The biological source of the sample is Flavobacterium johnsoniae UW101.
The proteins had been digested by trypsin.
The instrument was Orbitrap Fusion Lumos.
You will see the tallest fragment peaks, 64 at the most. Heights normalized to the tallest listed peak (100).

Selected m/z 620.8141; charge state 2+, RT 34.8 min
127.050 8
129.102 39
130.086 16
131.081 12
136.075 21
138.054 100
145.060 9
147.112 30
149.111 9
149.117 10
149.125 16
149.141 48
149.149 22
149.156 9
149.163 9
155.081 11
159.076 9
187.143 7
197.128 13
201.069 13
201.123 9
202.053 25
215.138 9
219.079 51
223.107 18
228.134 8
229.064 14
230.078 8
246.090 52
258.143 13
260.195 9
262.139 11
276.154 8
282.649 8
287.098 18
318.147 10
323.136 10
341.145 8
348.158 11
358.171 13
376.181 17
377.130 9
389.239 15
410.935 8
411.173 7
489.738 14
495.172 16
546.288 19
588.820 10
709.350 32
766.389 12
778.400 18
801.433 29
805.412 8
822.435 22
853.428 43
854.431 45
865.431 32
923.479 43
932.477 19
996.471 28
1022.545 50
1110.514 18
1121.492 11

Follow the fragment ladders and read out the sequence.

The precursor has m/z 620.8141 and charge 2+, which gives a neutral mass of 1239.614 Da.

Start at 19.018 (water plus a proton) and follow the y series from the C-terminus:
y1 147.112: +128.094 = K
y2 262.139: +115.027 = D
y3 376.181: +114.042 = N
y5 546.288: +170.107 = a gap (could be A + V, or G + L/I, in either order)
y6 709.350: +163.062 = Y
y7 822.435: +113.085 = L/I
y8 923.479: +101.044 = T
y9 1022.545: +99.066 = V
Remainder from the last y ion to MH+: 218.08 = a gap (could be A + M(+15.99), or M + S, in either order)

b series (read from the N-terminus; start 1.007, a proton):
b2 219.079: +218.072 = a gap (could be A + M(+15.99), or M + S, in either order)
b3 318.147: +99.068 = V

The steps fix <218.072>VTLY<170.107>NDK, where a mass stands for residues that they leave open. L = Leu or Ile.

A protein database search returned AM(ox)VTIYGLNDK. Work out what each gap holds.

218.072 = AM(ox) (calculated 218.073)
170.107 = GL (calculated 170.106)
Peptide mass: 1239.617 Da (calculated).

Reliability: 99%
Fragment ions:
| m/z | ion |
|---|---|
| 129.102 | y1-H2O |
| 130.086 | y1-NH3 |
| 136.075 | immonium Y |
| 147.112 | y1 |
| 155.081 | b2-CH4SO |
| 201.069 | b2-H2O |
| 219.079 | b2 |
| 262.139 | y2 |
| 318.147 | b3 |
| 348.158 | internal M(ox)VT |
| 358.171 | y3-H2O |
| 376.181 | y3 |
| 546.288 | y5 |
| 709.350 | y6 |
| 805.412 | y7-NH3 |
| 822.435 | y7 |
| 923.479 | y8 |
| 1022.545 | y9 |
Likely interfering peptide: MNMSM(ox)LEIEK, charge 2, m/z 621.28; its peaks: b2 246.090, y2 276.154, b3 377.130, y3 389.239, y6 778.400, y7 865.431, y8 996.471, y9 1110.514